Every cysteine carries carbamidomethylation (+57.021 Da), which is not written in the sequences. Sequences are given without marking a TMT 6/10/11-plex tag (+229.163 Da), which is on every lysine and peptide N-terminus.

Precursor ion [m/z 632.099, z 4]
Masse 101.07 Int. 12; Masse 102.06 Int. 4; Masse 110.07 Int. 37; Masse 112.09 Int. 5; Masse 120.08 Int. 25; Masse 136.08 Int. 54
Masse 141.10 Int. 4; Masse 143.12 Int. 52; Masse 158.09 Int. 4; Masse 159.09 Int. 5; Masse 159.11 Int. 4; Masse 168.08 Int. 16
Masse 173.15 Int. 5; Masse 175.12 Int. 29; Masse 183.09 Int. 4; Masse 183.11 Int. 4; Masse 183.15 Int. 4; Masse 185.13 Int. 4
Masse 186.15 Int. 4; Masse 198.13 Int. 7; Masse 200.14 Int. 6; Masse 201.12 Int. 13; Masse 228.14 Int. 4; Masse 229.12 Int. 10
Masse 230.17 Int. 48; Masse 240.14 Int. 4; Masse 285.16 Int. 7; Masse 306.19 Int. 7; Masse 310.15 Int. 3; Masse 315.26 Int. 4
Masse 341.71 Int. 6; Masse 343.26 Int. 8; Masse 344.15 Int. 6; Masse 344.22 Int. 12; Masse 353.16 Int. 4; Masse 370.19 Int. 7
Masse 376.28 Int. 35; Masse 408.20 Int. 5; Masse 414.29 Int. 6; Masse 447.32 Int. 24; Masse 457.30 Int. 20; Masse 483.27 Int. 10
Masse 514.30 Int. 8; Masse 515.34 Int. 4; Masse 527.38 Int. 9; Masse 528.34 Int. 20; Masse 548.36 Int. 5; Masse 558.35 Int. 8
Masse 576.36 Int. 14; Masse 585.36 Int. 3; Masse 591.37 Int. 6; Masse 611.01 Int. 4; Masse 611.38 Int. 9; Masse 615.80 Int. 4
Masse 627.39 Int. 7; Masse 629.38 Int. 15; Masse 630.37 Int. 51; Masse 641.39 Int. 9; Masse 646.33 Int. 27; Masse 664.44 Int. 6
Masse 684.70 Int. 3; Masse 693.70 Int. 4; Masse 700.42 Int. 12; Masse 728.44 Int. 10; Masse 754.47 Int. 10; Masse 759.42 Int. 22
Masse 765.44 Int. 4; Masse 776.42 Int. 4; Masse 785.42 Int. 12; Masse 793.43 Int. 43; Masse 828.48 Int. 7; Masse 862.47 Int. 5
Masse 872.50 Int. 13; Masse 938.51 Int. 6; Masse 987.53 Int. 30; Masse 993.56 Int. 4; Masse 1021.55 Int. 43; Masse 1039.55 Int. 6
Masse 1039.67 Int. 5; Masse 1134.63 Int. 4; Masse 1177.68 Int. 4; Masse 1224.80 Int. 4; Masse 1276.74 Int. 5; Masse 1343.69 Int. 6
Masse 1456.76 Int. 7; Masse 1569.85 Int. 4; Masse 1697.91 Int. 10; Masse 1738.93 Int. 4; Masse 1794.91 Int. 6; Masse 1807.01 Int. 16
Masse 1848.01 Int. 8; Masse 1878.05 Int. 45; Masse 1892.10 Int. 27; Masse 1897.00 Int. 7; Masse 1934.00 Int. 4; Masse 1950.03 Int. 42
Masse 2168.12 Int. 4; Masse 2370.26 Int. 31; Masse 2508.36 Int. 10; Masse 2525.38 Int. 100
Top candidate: NLATAQQLLLAPYGLDEAK plus a potassium ion in place of a proton (+37.956 Da), site not determined
Conf.: 90%
Protein: Metalloprotease TldD (tldD, Q0KCK6)
Location: 10-28
Organism: Cupriavidus necator
Fragment ions: 2525.38 = precursor, 136.08 = imm Y, 230.17 = whole tag, 1950.03 = b16, 376.28 = y1, 447.32 = y2, 457.30 = b2, 528.34 = b3, 629.38 = b4, 576.36 = y3, 700.42 = b5, 785.42 = y12^2, 101.07 = imm Q, 344.22 = b1, 1697.91 = y13, 611.38 = b4-18, 558.35 = y3-18, 1456.76 = y11, 828.48 = b6, 1897.00 = y15, 1343.69 = y10, 615.80 = y9^2, 1569.85 = y12, 102.06 = imm E, 776.42 = y12-18^2

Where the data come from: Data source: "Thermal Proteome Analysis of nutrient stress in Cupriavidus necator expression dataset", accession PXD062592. The sample is from Cupriavidus necator H16. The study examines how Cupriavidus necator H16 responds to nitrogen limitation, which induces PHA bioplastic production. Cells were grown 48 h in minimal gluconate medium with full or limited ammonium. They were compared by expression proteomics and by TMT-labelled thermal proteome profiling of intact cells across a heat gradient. Sample details: strain: H16; material: cells. Proteins were digested with trypsin. Run on Q Exactive. Processing: isotope clusters collapsed and converted to charge 1; other peaks left as measured.